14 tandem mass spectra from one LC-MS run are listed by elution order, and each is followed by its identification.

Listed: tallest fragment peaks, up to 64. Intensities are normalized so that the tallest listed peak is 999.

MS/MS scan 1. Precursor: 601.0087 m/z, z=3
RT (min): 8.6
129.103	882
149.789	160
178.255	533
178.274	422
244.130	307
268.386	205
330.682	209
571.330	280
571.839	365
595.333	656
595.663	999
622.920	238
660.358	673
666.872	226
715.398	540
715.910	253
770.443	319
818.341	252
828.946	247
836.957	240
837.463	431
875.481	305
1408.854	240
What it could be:
1. KDKPVKTESKPSVTEK, strong, 90%
Monoisotopic mass: 1799.9993 Da | Precursor mass error: +2.8 ppm | Share of listed intensity explained: 68% | Organism: Mus musculus
Assignments:
ion	m/z
precursor-NH3+++ isotope	595.66
y1-H2O+	129.10
y6+	660.36
precursor-NH3+++	595.33
y13++	715.40
y15++ isotope	837.46
y7-H2O+	770.44
b2+	244.13
y8+	875.48
b10++	571.33
y15++	836.96
y12++	666.87
y6++	330.68

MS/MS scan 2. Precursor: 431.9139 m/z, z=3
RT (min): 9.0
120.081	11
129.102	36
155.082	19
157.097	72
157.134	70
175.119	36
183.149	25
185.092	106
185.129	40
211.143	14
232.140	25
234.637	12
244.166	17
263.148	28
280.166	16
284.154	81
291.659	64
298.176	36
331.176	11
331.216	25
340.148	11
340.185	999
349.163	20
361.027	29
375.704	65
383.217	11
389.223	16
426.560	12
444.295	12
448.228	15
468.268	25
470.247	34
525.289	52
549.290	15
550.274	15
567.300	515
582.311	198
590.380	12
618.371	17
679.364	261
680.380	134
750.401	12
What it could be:
1. LWPGAGPRAGRR, strong, 90%
Monoisotopic mass: 1292.7214 Da | Precursor mass error: -1.2 ppm | Share of listed intensity explained: 17% | Organism: Mus musculus
Assignments:
ion	m/z
b7+	679.36
b6+	582.31
b5+	525.29
y1+	175.12

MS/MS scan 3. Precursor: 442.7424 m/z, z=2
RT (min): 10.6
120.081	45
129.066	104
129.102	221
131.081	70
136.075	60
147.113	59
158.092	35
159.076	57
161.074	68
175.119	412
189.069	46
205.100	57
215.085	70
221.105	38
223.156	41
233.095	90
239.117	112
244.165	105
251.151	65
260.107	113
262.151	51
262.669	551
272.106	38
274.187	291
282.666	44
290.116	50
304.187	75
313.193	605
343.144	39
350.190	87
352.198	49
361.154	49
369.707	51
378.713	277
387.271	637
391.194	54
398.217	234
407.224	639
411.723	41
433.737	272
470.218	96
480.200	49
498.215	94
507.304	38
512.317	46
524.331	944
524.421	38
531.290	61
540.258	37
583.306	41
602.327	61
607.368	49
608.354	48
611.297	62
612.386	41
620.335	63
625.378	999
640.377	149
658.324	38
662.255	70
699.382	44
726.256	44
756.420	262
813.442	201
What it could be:
1. AGMTHIVR, very strong, 99%
Monoisotopic mass: 883.4698 Da | Precursor mass error: +0.5 ppm | Share of listed intensity explained: 82% | Organism: Mus musculus
Assignments:
ion	m/z
y5+	625.38
y4+	524.33
y7++	407.22
y3+	387.27
y5++	313.19
y4++	262.67
y1+	175.12
y2+	274.19
y6++	378.71
precursor-H2O++	433.74
y6+	756.42
y7-H2O++	398.22
y7+	813.44
b3+	260.11
b2+	129.07
a5+	470.22
b5+	498.22
internal-MT	233.10
y5-H2O++	304.19
internal-MT-H2O	215.09
internal-GM-CO	161.07
internal-HI	251.15
b6+	611.30
internal-MT-CO	205.10
y6-H2O++	369.71
internal-GMT	290.12
b4+	361.15
y5-H2O+	607.37
internal-THI	352.20
b5-H2O+	480.20
y5-NH3+	608.35
internal-GM	189.07
internal-HI-CO	223.16
a6+	583.31
b4-H2O+	343.14
internal-GMT-H2O	272.11
y4-NH3+	507.30
y1-NH3+	158.09

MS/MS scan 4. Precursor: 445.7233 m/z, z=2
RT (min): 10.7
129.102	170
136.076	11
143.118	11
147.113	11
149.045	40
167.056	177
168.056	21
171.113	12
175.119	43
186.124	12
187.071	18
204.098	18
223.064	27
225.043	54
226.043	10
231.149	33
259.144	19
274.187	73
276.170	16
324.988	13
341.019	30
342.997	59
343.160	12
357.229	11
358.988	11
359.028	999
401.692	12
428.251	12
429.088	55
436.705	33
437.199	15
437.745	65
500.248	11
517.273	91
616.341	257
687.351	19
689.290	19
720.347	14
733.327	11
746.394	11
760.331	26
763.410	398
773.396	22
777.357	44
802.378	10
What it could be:
1. IGKEMQNA, strong, 90%
Monoisotopic mass: 889.4328 Da | Precursor mass error: -0.8 ppm | Share of listed intensity explained: 5%
Assignments:
ion	m/z
y7+	777.36
y7-NH3+	760.33
b6+	687.35
y2-NH3+	187.07
y2+	204.10
b4+	428.25
b2+	171.11
a2+	143.12

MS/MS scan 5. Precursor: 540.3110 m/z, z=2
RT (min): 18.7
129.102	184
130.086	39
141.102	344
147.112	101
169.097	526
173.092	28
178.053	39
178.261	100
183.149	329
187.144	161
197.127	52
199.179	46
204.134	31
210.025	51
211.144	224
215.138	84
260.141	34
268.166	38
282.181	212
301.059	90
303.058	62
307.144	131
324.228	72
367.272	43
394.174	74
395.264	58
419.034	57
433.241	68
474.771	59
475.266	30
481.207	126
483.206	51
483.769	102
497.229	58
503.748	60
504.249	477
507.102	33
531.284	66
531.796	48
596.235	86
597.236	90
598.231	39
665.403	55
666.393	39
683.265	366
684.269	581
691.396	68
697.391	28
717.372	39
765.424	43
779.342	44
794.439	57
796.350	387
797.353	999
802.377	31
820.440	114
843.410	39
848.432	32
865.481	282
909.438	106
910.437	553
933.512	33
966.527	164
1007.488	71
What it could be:
1. ITAELNKYK, strong, 90%
Monoisotopic mass: 1078.6023 Da | Precursor mass error: +4.8 ppm | Share of listed intensity explained: 17% | Organism: Mus musculus
Assignments:
ion	m/z
y7+	865.48
y1-H2O+	129.10
y8+	966.53
a2+	187.14
y8++	483.77
y1+	147.11
b2+	215.14
y7++	433.24
y6+	794.44
y5+	665.40
b2-H2O+	197.13
precursor-NH3++	531.80
y1-NH3+	130.09
b3-H2O+	268.17
b8+	933.51
Probable second peptide in the scan: APILSDSSC[Carbamidomethyl]K/2 at m/z 539.27, with b2+ 169.10, b3+ 282.18, y2+ 307.14, y3+ 394.17, b4+ 395.26, y4+ 481.21, y5+ 596.24, y6+ 683.27, y7+ 796.35, y8+ 909.44

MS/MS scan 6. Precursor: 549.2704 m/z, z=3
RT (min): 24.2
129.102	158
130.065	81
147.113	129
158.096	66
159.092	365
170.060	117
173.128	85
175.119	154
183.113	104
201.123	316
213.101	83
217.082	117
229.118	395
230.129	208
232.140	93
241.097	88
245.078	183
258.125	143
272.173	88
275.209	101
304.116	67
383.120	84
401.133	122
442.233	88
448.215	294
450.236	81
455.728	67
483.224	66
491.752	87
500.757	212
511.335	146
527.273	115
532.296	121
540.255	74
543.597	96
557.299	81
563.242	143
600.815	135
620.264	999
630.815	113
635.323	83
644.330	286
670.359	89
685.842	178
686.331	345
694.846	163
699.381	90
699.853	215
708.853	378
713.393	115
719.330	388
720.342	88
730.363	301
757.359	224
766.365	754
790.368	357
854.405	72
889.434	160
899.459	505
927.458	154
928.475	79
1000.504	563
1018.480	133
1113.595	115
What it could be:
1. WAQGGKEVAVGDSEGR, very strong, 99%
Monoisotopic mass: 1644.7856 Da | Precursor mass error: +2.3 ppm | Share of listed intensity explained: 43% | Organism: Mus musculus
Assignments:
ion	m/z
y6+	620.26
y7+	719.33
immonium W	159.09
y8+	790.37
y14-NH3++	686.33
y15++	730.36
y4+	448.22
b7+	757.36
a2+	230.13
y14-H2O++	685.84
y14++	694.85
y9+	889.43
b9+	927.46
y1+	175.12
b2+	258.13
y5+	563.24
y10+	1018.48
internal-SE	217.08
y13++	630.82
precursor-NH3+++	543.60
y2+	232.14
b9-NH3++	455.73
Probable second peptide in the scan: IDESSLTGESDHVKK/3 at m/z 548.94, with y1+ 147.11, b2+ 229.12, y2+ 275.21, y4+ 511.34, y6+ 713.39, y8+ 899.46, y9+ 1000.50, y10+ 1113.60

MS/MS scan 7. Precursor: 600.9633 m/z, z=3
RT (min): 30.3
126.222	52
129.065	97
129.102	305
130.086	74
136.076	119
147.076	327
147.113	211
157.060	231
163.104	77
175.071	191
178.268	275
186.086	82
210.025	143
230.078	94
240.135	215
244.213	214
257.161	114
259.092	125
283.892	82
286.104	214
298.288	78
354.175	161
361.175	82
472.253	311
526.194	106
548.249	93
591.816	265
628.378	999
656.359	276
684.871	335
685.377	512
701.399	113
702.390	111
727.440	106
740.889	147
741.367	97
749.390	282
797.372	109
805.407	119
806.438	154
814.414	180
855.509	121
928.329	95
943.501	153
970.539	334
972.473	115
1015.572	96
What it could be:
1. SSEEGPMLDQVPQQKK, very strong, 99%
Monoisotopic mass: 1799.8724 Da | Precursor mass error: -2.4 ppm | Share of listed intensity explained: 57%
Assignments:
ion	m/z
y5+	628.38
y12++ isotope	685.38
y12++	684.87
y8+	970.54
a2+	147.08
y1-H2O+	129.10
y13++	749.39
y11++	656.36
b2-H2O+	157.06
b3-H2O+	286.10
y1+	147.11
b2+	175.07
internal-PQQ	354.18
internal-EE	259.09
y7+	855.51
y14-NH3++	805.41
internal-QK	257.16
y6+	727.44
y1-NH3+	130.09

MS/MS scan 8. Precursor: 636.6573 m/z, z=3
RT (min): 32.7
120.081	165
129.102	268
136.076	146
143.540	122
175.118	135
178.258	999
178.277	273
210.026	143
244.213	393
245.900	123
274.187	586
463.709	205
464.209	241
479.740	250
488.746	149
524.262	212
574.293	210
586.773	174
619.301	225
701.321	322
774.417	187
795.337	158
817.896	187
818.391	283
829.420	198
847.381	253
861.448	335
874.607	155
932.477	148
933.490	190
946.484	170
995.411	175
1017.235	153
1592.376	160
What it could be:
1. TRENAEKFASTVQGDVR, very strong, 99%
Monoisotopic mass: 1906.9497 Da | Precursor mass error: +0.2 ppm | Share of listed intensity explained: 42% | Organism: Mus musculus
Assignments:
ion	m/z
y2+	274.19
y8+	861.45
b6+	701.32
b15++ isotope	818.39
b8-H2O++	479.74
b9++	524.26
y5+	574.29
b7+	829.42
y7+	774.42
b15++	817.90
immonium F	120.08
b8++	488.75
y9+	932.48
y1+	175.12

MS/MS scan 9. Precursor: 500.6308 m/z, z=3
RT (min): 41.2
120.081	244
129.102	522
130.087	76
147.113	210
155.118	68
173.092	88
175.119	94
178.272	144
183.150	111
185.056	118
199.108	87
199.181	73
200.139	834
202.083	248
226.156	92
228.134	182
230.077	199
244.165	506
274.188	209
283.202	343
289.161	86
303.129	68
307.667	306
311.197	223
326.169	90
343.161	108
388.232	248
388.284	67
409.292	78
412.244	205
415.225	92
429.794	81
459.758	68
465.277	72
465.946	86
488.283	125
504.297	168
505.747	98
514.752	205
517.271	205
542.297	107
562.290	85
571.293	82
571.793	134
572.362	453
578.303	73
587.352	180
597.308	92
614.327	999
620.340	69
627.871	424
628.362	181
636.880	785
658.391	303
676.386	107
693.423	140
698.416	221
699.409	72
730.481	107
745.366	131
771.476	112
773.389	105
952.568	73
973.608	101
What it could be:
1. NIEGIDKLTQLKK, very strong, 99%
Monoisotopic mass: 1498.8719 Da | Precursor mass error: -0.9 ppm | Share of listed intensity explained: 33% | Organism: Mus musculus
Assignments:
ion	m/z
a2+	200.14
y11++	636.88
y1-H2O+	129.10
y10++	572.36
y11-H2O++	627.87
y1+	147.11
b2+	228.13
y11-NH3++	628.36
y12++	693.42
y6+	730.48
y8+	973.61
y7++	429.79
y1-NH3+	130.09
Probable second peptide in the scan: NDLAVVDVR/2 at m/z 500.78, with y1+ 175.12, b2+ 230.08, y2+ 274.19, b3+ 343.16, y4+ 488.28, y5+ 587.35, y6+ 658.39, y7+ 771.48

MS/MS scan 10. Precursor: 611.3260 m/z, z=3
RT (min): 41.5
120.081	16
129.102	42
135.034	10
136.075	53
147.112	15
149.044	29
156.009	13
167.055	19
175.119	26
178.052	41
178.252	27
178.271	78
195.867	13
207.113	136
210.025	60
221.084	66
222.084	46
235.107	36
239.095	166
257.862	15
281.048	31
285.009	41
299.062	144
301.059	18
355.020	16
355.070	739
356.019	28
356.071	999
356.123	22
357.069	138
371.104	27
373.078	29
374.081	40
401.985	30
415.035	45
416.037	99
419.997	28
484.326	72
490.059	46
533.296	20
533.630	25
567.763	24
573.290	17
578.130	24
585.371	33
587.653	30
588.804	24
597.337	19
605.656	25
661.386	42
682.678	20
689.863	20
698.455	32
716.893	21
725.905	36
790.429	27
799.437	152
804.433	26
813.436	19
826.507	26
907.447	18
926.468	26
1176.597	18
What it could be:
1. AYFEKTHEQLTPLVR, very strong, 99%
Monoisotopic mass: 1830.9628 Da | Precursor mass error: -3.6 ppm | Share of listed intensity explained: 20% | Organism: Mus musculus
Assignments:
ion	m/z
y13++	799.44
a2+	207.11
y4+	484.33
immonium Y	136.08
y11++	661.39
y12++	725.91
b2+	235.11
y5+	585.37
y6+	698.46
y14+++	587.65
y13-H2O++	790.43
y7+	826.51
y1+	175.12
precursor-NH3+++	605.66
y13+++ isotope	533.63
b9++	567.76
y12-H2O++	716.89
y13+++	533.30
y10++	597.34
immonium F	120.08

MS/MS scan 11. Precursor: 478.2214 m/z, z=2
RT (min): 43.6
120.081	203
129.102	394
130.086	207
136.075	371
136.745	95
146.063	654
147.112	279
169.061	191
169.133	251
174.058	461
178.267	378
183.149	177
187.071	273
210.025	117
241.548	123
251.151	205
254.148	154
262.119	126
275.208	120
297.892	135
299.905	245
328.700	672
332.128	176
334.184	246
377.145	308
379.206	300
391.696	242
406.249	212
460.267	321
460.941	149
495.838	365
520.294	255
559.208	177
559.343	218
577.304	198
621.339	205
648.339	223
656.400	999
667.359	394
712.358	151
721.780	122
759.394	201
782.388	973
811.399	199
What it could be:
1. [Acetyl]-MDFNMKK, very strong, 99%
Monoisotopic mass: 954.4303 Da | Precursor mass error: -2.2 ppm | Share of listed intensity explained: 40% | Organism: Mus musculus
Assignments:
ion	m/z
y6+	782.39
a1+	146.06
b1+	174.06
y1-H2O+	129.10
y5+	667.36
internal-DFN	377.15
y1+	147.11
y4+	520.29
y5++	334.18
y6++	391.70
y3+	406.25
y1-NH3+	130.09
immonium F	120.08
y2+	275.21
Probable second peptide in the scan: IHQIEYAMEAVK/3 at m/z 477.91, with b2+ 251.15, b3+ 379.21, y5+ 577.30, b5+ 621.34, y6+ 648.34, y7+ 811.40

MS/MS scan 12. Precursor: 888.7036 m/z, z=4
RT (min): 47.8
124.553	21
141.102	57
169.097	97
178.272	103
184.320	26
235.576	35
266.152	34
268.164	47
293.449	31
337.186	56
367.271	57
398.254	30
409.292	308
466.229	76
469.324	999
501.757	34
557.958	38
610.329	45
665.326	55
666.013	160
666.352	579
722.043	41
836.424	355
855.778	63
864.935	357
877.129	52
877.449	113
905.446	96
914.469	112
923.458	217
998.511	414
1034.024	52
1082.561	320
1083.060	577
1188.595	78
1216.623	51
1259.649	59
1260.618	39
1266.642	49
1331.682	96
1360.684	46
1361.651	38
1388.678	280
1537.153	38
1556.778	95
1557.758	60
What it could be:
1. [Acetyl]-ATPARAPESPPAAEPAPAVGPAGDPC[Carbamidomethyl]PPRQPQPVR, strong, 90%
Monoisotopic mass: 3550.7739 Da | Precursor mass error: +3.2 ppm | Share of listed intensity explained: 70% | Organism: Mus musculus
Assignments:
ion	m/z
y11++	666.35
y21++ isotope	1083.06
y19++	998.51
y16++	864.94
b8+	836.42
y21++	1082.56
b14+	1388.68
b9+	923.46
y19+++	666.01
y17++	914.47
internal-PA	169.10
b9-H2O+	905.45
y11+	1331.68
b16+	1556.78
b12+	1188.60
internal-PPAAE	466.23
y14-NH3+	1557.76
b13+	1259.65
internal-PA-CO	141.10
internal-PPAA	337.19
y20++	1034.02
y26+++	877.13
y25++	1266.64
internal-PAV	268.16
a14+	1360.68
b6+	610.33
y21+++	722.04
y15+++	557.96
internal-PPA	266.15
b10-H2O++	501.76

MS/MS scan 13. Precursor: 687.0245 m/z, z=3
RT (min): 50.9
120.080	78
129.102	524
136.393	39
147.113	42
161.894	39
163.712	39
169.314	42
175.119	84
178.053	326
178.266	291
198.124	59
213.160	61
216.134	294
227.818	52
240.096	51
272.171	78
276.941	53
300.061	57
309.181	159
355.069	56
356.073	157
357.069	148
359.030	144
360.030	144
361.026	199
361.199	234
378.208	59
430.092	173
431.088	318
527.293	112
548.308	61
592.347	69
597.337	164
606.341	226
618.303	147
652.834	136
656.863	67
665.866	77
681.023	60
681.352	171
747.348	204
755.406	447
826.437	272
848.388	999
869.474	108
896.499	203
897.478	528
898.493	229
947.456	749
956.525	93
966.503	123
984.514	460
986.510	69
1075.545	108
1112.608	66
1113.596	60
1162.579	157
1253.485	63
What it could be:
1. RLQELDAASKVTEQEWR, very strong, 99%
Monoisotopic mass: 2058.0494 Da | Precursor mass error: +1.1 ppm | Share of listed intensity explained: 58% | Organism: Mus musculus
Assignments:
ion	m/z
y6+	848.39
y7+	947.46
b8+	897.48
b9+	984.51
b6+	755.41
internal-SK	216.13
b7+	826.44
y2+	361.20
b11++	606.34
y5+	747.35
precursor-NH3+++	681.35
b11-H2O++	597.34
y9+	1162.58
y4+	618.30
y11++	652.83
b9-H2O+	966.50
b4+	527.29
y8+	1075.55
y1+	175.12
b12++	656.86
b10+	1112.61
precursor-H2O+++	681.02
b6++	378.21
internal-SK-H2O	198.12

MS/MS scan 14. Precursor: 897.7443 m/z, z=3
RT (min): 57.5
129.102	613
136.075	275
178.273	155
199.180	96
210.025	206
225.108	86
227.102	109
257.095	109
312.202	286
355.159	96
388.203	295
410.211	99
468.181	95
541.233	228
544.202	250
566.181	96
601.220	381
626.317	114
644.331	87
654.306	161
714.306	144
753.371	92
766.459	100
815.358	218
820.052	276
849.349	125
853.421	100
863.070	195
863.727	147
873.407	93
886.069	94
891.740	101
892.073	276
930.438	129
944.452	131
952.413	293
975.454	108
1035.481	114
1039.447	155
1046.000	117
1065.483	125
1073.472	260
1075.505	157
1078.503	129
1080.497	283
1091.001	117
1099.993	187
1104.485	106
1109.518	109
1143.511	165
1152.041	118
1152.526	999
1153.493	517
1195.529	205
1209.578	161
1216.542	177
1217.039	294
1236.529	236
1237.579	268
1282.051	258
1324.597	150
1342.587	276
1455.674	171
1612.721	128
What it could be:
1. KMGAPEAGMAEYLFDKHTLGHGDES, very strong, 99%
Monoisotopic mass: 2690.2105 Da | Precursor mass error: +0.2 ppm | Share of listed intensity explained: 53% | Organism: Mus musculus
Assignments:
ion	m/z
y21++	1152.53
y6+	601.22
b4+	388.20
y23++ isotope	1217.04
y9+	952.41
y10+	1080.50
precursor-NH3+++	892.07
y12+	1342.59
immonium Y	136.08
b11+	1073.47
y24++	1282.05
y5+	544.20
b12+	1236.53
y8+	815.36
y11+	1195.53
y23++	1216.54
y13+	1455.67
y21-H2O++	1143.51
y19++	1039.45
y12-H2O+	1324.60
y7+	714.31
b10+	944.45
b17-NH3++	930.44
b19++	1046.00
internal-PE	227.10
y17++	975.45
precursor-H2O+++	891.74
internal-GAPE	355.16
b9+	873.41

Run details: In terms of species, the sample is from Mus musculus. Recorded for this sample: material: brain; time: adult; extract: 80S ribosome (monosome) proteins. Digestion enzyme: trypsin. Instrument: Orbitrap Fusion Lumos, HCD.